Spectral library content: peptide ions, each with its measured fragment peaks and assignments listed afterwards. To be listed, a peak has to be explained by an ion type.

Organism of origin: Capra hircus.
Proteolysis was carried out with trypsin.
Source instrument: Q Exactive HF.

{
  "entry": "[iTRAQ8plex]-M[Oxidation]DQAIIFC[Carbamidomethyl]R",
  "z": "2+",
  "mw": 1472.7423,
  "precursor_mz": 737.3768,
  "masses": [112.087, 133.043, 158.092, 175.119, 315.130, 318.124, 335.149, 428.214, 452.243, 465.192, 482.224, 503.275, 578.275, 595.305, 631.334, 695.335, 702.371, 705.375, 708.384, 766.374, 779.420, 879.451, 890.457, 907.480, 1005.483, 1022.511],
  "heights": [13, 12, 11, 49, 11, 30, 14, 7, 8, 24, 25, 37, 13, 31, 15, 7, 42, 69, 19, 27, 23, 16, 22, 100, 8, 39],
  "ann": ["R-NH3 immonium", "C(cam) immonium", "y1-NH3", "y1", "int(DQA)", "y2-NH3", "y2", "int(DQAI)", "b1", "y3-NH3", "y3", "b2-CH4SO", "y4-NH3", "y4", "b3-CH4SO", "b3", "b4-CH4SO", "parent-CH4SO++", "y5", "b4", "y6", "b5", "y7-NH3", "y7", "y8-NH3", "y8"]
}
Confidence: 99%

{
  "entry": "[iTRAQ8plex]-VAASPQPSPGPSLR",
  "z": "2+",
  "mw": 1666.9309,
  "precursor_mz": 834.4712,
  "masses": [101.072, 175.119, 226.119, 339.166, 376.282, 404.277, 447.320, 452.248, 455.262, 472.289, 475.314, 512.283, 518.357, 546.353, 609.336, 615.371, 626.362, 633.386, 793.420, 810.448, 858.502, 921.483, 1018.542, 1035.559, 1122.588, 1193.627, 1246.663, 1264.666],
  "heights": [4, 25, 13, 6, 20, 88, 6, 5, 6, 6, 45, 4, 5, 25, 28, 10, 27, 15, 16, 42, 8, 5, 5, 59, 34, 37, 4, 100],
  "ann": ["Q immonium", "y1", "int(PQ)", "int(PSPG)", "a1", "b1", "a2", "int(PGPSL)", "y4-NH3", "y4", "b2", "y5-NH3", "a3", "b3", "y6-NH3", "b4-H2O", "y6", "b4", "y8-NH3", "y8", "b6", "y9-NH3", "y10-NH3", "y10", "y11", "y12", "y13-H2O", "y13"]
}
Confidence: 99%